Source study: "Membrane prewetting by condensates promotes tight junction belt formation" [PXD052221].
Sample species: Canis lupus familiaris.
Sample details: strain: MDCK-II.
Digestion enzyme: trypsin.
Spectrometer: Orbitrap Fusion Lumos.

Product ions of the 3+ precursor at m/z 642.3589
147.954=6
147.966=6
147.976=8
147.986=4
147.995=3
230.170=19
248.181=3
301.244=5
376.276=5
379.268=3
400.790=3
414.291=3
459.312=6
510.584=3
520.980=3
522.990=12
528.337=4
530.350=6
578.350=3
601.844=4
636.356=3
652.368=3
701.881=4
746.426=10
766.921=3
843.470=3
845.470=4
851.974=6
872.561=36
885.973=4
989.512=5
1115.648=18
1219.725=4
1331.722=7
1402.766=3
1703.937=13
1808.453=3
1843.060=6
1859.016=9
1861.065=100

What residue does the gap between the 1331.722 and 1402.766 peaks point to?
Peak-to-peak difference 71.044; matches alanine (A), residue mass 71.037.

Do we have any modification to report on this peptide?
Yes. To report: a TMT 6/10/11-plex tag on the N-terminus, a TMT 6/10/11-plex tag on K2, oxidation on M10 and a TMT 6/10/11-plex tag on K11.

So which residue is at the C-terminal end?
The residue is lysine (K).

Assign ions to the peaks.
376.276,y1 +K[TMT6plex]
379.268,b3 2+ +[TMT6plex]-VK[TMT6plex]A
872.561,b4 +D
1115.648,b6 +QD
601.844,b7 2+ +S
1331.722,b8 +E
1402.766,b9 +A
701.881,b9 2+
459.312,y2-CH4SO
530.350,y3-CH4SO
746.426,y5-CH4SO
989.512,y7-CH4SO
301.244,a1
636.356,parent-H2O 3+
230.170,cleaved tag

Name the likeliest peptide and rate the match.
[TMT6plex]-VK[TMT6plex]ADQDSEAM[Oxidation]K[TMT6plex] (prob. 0.99)

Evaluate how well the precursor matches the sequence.
Error in ppm: +0.2 (calculated m/z 642.3587).